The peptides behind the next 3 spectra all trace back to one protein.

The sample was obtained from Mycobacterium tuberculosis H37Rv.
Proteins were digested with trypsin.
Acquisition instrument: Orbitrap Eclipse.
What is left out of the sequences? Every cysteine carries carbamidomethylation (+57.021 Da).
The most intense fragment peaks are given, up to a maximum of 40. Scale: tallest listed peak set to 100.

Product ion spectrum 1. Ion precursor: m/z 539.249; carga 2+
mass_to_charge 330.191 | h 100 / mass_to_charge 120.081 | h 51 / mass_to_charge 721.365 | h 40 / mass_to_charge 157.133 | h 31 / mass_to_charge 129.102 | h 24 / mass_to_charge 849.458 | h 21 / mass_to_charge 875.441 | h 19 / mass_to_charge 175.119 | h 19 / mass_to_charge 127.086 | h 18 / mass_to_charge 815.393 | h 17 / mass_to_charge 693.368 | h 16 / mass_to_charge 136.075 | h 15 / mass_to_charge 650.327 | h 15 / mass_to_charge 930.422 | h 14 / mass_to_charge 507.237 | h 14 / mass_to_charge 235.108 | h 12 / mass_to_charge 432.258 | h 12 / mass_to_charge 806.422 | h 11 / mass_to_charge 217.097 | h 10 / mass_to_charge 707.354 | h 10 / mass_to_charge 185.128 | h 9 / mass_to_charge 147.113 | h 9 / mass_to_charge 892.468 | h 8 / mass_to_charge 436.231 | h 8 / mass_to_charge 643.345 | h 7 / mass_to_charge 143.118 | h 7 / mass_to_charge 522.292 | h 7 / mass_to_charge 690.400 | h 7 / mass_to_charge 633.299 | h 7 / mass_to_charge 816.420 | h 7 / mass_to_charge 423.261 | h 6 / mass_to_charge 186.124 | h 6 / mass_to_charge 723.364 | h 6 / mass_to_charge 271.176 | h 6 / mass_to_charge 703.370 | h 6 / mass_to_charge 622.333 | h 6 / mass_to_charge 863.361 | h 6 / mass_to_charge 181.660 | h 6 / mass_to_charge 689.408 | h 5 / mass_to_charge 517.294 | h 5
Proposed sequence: FDGDGYYLK
P(correct): 99%
Alternative assignments: none
Marked peaks: 147.113 (y1); 423.261 (y3); 643.345 (y5); 815.393 (y7); 930.422 (y8); 129.102 (y1-H2O); 235.108 (a2); 120.081 (imm. F); 136.075 (imm. Y)

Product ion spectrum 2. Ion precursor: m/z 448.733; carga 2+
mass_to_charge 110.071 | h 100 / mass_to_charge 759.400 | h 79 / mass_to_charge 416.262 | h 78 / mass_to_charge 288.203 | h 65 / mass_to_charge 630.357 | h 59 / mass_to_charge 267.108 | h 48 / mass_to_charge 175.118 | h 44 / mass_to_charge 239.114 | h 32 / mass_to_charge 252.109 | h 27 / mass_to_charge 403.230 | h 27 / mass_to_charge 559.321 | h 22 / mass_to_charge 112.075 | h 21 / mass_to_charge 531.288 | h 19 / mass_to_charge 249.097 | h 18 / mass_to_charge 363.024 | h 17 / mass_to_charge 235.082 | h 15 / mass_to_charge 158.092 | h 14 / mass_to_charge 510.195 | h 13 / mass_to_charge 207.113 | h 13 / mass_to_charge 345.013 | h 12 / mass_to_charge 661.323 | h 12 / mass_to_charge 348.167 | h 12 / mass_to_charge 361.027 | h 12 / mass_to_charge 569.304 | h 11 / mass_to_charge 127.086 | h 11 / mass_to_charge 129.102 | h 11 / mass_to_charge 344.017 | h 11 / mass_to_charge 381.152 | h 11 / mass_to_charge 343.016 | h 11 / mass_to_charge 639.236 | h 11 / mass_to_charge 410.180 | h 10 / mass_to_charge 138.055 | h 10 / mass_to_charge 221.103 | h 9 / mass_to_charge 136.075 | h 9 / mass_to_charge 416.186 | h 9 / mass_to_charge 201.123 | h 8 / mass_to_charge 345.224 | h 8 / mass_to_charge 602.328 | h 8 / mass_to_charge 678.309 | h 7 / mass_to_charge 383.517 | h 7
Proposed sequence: HEVDAGLR
P(correct): 99%
Alternative assignments: none
Marked peaks: 175.118 (y1); 288.203 (y2); 345.224 (y3); 416.262 (y4); 531.288 (y5); 630.357 (y6); 759.400 (y7); 267.108 (b2); 158.092 (y1-NH3); 249.097 (b2-H2O); 348.167 (b3-H2O); 239.114 (a2); 110.071 (imm. H)

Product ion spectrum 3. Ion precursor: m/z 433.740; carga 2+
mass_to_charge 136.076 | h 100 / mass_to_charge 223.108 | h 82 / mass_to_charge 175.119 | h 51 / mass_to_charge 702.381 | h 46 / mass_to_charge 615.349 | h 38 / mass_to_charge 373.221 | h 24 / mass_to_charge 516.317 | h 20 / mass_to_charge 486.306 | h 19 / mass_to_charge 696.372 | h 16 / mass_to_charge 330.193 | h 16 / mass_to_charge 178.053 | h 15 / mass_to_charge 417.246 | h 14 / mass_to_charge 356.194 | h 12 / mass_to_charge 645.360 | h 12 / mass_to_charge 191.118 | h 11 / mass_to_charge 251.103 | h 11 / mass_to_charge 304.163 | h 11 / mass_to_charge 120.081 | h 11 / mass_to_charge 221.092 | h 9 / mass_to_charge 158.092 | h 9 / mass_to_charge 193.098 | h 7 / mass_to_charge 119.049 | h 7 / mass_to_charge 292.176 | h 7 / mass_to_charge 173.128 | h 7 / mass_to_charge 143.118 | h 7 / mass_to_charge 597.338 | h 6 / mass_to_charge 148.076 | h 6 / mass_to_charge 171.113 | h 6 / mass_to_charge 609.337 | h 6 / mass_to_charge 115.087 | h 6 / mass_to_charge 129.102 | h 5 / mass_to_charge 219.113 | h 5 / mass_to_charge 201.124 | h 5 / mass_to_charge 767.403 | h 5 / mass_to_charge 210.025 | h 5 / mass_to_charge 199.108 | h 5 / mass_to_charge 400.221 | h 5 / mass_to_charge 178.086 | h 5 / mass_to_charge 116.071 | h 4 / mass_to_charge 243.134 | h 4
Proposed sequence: VASYSLAR
P(correct): 99%
Alternative assignments: none
Marked peaks: 175.119 (y1); 609.337 (y5); 696.372 (y6); 767.403 (y7); 171.113 (b2); 158.092 (y1-NH3); 143.118 (a2); 136.076 (imm. Y)
Likely interfering peptide: YGEVLER/2 at m/z 433.22, with 221.092 (b2); 304.163 (y2); 417.246 (y3); 516.317 (y4); 645.360 (y5); 702.381 (y6)

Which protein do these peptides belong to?
DNA polymerase III subunit alpha (dnaE1, P9WNT7).

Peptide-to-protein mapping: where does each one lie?
FDGDGYYLK (258-266), HEVDAGLR (323-330), VASYSLAR (724-731).

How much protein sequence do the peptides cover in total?
2% of the protein: 25 of 1184 residues.